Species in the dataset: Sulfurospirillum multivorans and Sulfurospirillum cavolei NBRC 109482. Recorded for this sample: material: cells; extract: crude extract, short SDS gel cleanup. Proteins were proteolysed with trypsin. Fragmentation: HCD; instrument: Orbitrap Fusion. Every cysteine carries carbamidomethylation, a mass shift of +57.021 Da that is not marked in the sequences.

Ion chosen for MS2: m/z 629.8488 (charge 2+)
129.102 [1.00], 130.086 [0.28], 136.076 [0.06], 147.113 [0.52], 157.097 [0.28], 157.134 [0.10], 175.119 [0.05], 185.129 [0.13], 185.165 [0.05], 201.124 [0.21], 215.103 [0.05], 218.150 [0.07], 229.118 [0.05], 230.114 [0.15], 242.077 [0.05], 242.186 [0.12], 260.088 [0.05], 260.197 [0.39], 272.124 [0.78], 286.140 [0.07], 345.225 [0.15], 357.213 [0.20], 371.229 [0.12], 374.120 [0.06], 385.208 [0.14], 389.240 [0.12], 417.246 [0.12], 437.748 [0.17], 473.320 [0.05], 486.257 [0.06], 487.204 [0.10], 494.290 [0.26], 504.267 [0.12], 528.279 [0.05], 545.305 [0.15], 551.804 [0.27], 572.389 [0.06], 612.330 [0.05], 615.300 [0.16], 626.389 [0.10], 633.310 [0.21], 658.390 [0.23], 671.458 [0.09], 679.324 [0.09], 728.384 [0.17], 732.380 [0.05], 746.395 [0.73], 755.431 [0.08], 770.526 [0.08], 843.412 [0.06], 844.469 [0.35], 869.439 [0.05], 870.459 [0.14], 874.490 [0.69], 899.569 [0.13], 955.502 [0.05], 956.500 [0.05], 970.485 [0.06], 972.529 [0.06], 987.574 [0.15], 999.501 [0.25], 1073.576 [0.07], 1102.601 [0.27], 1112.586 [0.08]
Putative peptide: GVDIKLEDEIK
Estimated confidence: high, 99%
PTMs: none | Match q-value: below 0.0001 | Source protein: Protein translocase subunit SecA (secA, A0AA86DZV2) | Protein positions: 494-504 | Residues the ladder does not order: G1-V2
What each peak is: 147.113 y1 +K, 260.197 y2 +I, 389.240 y3 +E, 504.267 y4 +D, 633.310 y5 +E, 746.395 y6 +L, 874.490 y7 +K, 437.748 y7++, 987.574 y8 +I, 494.290 y8++, 1102.601 y9 +D, 551.804 y9++, 157.097 b2 +GV, 272.124 b3 +D, 385.208 b4 +I, 626.389 b6 +KL, 755.431 b7 +E, 870.459 b8 +D, 999.501 b9 +E, 1112.586 b10 +I, 130.086 y1-NH3, 242.186 y2-H2O, 371.229 y3-H2O, 486.257 y4-H2O, 615.300 y5-H2O, 728.384 y6-H2O, 129.102 a2, 357.213 a4, 201.124 internal DI-CO, 215.103 internal VD, 229.118 internal DI, 374.120 internal EDE, 487.204 internal LEDE
Probably co-isolated: DSGVEVVVGLRK (2+, m/z 629.36): 260.088 b3, 473.320 y4, 572.389 y5, 671.458 y6, 770.526 y7, 899.569 y8